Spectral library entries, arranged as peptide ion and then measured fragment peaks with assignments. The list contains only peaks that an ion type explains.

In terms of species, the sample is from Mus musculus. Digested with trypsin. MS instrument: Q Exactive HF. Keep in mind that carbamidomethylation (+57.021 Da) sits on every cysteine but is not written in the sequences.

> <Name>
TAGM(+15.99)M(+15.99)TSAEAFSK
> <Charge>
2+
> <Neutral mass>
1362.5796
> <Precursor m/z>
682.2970
m/z, Int., Annotation
120.0783, 0.452, immonium F
130.0858, 0.303, y1-NH3
145.0970, 0.987, a2
173.0918, 0.489, b2
216.1346, 0.253, y2-H2O
230.1145, 0.682, b3
234.1448, 1.000, y2
377.1511, 0.111, b4
381.2143, 0.573, y3
452.2516, 0.500, y4
581.2925, 0.244, y5
652.3387, 0.247, y6
739.3623, 0.525, y7
822.3939, 0.133, y8-H2O
840.4086, 0.447, y8
923.4446, 0.281, y9-CH4SO
Probability: 0.99

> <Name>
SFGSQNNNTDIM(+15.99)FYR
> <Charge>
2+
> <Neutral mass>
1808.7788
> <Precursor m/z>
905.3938
m/z, Int., Annotation
136.0754, 0.117, immonium Y
158.0928, 0.094, y1-NH3
175.1190, 0.442, y1
207.1129, 1.000, a2
235.1075, 0.429, b2
274.1186, 0.080, b3-H2O
292.1298, 0.302, b3
321.1571, 0.114, y2-NH3
338.1830, 0.309, y2
343.1360, 0.068, int(NNN)
361.1515, 0.083, b4-H2O
485.2493, 0.391, y3
568.2861, 0.436, y4-CH4SO
632.2803, 0.216, y4
681.3734, 0.726, y5-CH4SO
745.3669, 0.234, y5
860.3876, 0.138, y6
897.4496, 0.296, y7-CH4SO
1011.4888, 0.306, y8-CH4SO
1075.4967, 0.107, y8
1125.5295, 0.252, y9-CH4SO
1239.5767, 0.337, y10-CH4SO
1303.5929, 0.086, y10
Probability: 0.99

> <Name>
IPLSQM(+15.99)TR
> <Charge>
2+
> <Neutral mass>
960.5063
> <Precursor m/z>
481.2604
m/z, Int., Annotation
70.0656, 1.000, immonium P
74.0609, 0.037, immonium T
86.0967, 0.818, immonium L/I
158.0927, 0.045, y1-NH3
175.1186, 0.231, y1
183.1468, 0.980, a2
259.1406, 0.036, y2-NH3
276.1682, 0.047, y2
298.1759, 0.030, int(PLS)
359.2027, 0.037, y3-CH4SO
392.7209, 0.112, y7-CH4SO²⁺
415.7127, 0.061, y7-H2O²⁺
423.1989, 0.033, y3
424.7169, 0.185, y7²⁺
487.2599, 0.056, y4-CH4SO
551.2515, 0.062, y4
574.2939, 0.477, y5-CH4SO
638.2918, 0.323, y5
687.3776, 0.232, y6-CH4SO
751.3772, 0.131, y6
784.4266, 0.106, y7-CH4SO
Probability: 0.99

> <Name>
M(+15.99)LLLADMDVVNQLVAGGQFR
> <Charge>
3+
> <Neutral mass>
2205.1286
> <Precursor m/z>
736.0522
m/z, Int., Annotation
158.0909, 0.089, y1-NH3
175.1185, 0.379, y1
186.0885, 0.139, int(GQ)
197.1295, 0.238, b2-CH4SO
214.1170, 0.083, int(VN)
233.1326, 0.277, a2
242.1488, 0.091, int(QL)
261.1253, 0.412, b2
305.1629, 0.142, y2-NH3
333.1549, 0.124, int(GQF)
362.1018, 0.098, int(DMD)
374.2111, 0.629, b3
433.1349, 0.101, int(ADMD)
487.2928, 0.117, b4
547.2612, 0.073, y5-NH3
558.3281, 0.100, b5
564.2905, 0.545, y5
635.3259, 1.000, y6
673.3483, 0.127, b6
734.3906, 0.928, y7
847.4695, 0.348, y8
919.4235, 0.197, b8
Probability: 0.99